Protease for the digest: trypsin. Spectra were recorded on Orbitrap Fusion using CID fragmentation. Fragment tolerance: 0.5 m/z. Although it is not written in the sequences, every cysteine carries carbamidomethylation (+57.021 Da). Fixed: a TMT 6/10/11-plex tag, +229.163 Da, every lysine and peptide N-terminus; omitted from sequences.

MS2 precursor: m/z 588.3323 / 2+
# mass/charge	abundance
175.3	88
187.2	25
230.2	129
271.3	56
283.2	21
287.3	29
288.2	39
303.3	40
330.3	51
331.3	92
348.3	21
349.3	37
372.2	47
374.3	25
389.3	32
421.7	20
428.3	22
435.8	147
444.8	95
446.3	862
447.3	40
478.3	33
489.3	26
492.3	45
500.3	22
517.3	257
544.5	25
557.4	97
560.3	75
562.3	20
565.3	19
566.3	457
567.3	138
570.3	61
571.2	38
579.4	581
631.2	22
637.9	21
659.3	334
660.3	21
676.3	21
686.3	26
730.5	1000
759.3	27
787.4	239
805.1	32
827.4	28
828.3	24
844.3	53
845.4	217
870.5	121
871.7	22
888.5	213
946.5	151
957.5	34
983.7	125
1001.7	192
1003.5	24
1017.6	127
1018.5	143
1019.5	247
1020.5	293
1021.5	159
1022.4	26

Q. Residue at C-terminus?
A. Arginine (R)

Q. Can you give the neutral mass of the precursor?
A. Multiplying (m/z − 1.00728) by 2 gives a neutral mass of 1174.650 Da.

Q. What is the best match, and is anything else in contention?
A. TDAAAQTLR
Probability correct: 0.99
Alternative assignments: none in contention

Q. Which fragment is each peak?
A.
y1: 175.3
y2-NH3: 271.3
y2: 288.2
a1: 303.3
b1: 331.3
y3-NH3: 372.2
y3: 389.3
b2-H2O: 428.3
b2: 446.3
b2 iso1: 447.3
a3: 489.3
b3 or y4: 517.3
a4: 560.3
precursor-H2O²⁺: 579.4
y6 or b5: 659.3
y7: 730.5
b6: 787.4
y8-H2O: 827.4
y8: 845.4
b7-H2O: 870.5
b7: 888.5
b8-H2O: 983.7
b8: 1001.7

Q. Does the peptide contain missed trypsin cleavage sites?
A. The peptide contains none.

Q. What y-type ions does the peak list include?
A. y1, y2, y3, y7 and y8.

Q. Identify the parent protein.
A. Ubiquitin-like modifier-activating enzyme 5 (PAPYR_6723, A0ABQ8ULP4), residues 2475 to 2483.

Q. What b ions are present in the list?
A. b1, b2, b6, b7 and b8.